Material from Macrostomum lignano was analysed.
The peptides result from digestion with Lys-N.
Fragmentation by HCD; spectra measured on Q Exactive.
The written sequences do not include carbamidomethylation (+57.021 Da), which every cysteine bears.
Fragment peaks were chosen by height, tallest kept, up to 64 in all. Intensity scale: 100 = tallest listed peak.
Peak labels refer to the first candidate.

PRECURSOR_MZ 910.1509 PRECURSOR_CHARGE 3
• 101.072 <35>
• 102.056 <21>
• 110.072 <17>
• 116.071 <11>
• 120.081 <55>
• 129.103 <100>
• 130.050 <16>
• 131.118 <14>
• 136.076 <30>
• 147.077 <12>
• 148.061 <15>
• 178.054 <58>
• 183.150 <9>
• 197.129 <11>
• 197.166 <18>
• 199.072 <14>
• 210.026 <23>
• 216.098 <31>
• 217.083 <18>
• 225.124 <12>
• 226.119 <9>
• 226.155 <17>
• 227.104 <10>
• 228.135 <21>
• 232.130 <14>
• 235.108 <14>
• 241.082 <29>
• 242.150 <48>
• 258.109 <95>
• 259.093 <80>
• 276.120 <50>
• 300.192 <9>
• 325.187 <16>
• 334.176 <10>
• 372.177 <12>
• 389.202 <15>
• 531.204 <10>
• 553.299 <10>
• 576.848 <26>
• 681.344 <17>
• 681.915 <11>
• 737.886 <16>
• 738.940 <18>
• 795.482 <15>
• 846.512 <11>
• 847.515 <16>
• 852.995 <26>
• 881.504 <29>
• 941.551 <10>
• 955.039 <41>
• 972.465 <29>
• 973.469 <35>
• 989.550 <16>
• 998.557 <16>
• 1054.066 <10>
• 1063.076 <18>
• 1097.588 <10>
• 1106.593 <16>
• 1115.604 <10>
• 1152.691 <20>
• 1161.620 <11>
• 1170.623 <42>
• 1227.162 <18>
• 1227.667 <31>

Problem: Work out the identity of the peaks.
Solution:
148.061 y1 +E
276.120 y2 +Q
389.202 y3 +L
129.103 b2++ +KK
1152.691 b10
576.848 b10++
681.915 b12++ +PL
738.940 b13++ +N
795.482 b14++ +I
852.995 b15++ +D
881.504 b16++ +G
955.039 b17++ +F
998.557 b18++ +S
1063.076 b19++ +E
1106.593 b20++ +S
1170.623 b21++ +Q
1227.162 b22++ +L
130.050 y1-H2O
258.109 y2-H2O
259.093 y2-NH3
372.177 y3-NH3
989.550 b18-H2O++
1054.066 b19-H2O++
1097.588 b20-H2O++
1161.620 b21-H2O++
199.072 internal SE-H2O
216.098 internal SQ
217.083 internal SE
226.119 internal QP
228.135 internal VQ
235.108 internal FS
242.150 internal QL
325.187 internal VQP
553.299 internal PLNID
101.072 imm. Q
102.056 imm. E
120.081 imm. F
1227.667 b22++ M+1

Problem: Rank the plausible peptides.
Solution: {"KKAALEQRVQPLNIDGFSESQLQE": "firm, 99%"}

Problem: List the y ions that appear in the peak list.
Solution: y1, y2 and y3.

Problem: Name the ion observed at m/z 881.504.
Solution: m/z 881.504 represents b16++, namely the first 16 residues (KKAALEQRVQPLNIDG), charge 2+.